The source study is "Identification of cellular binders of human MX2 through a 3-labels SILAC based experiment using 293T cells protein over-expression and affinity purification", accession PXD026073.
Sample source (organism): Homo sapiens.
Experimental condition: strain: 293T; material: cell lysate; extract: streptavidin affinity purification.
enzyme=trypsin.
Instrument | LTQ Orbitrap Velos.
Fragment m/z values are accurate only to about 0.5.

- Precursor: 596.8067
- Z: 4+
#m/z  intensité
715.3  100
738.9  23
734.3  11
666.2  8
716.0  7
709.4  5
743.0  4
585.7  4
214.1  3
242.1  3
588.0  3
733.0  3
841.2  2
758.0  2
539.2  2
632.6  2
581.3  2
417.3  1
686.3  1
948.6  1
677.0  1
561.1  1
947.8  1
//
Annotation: {"214.1": "a2", "242.1": "b2", "539.2": "y4", "666.2": "y16^3", "715.3": "y17^3", "738.9": "y18^3"}
Candidate: (cam)-LAFTDVSIKNFEEFFNLHR 50%; or LAFTDVSIK(cam)NFEEFFNLHR 10%; or something unlisted 40%
The doubt is over which residue is modified.
Precursor neutral mass: 2383.198 Da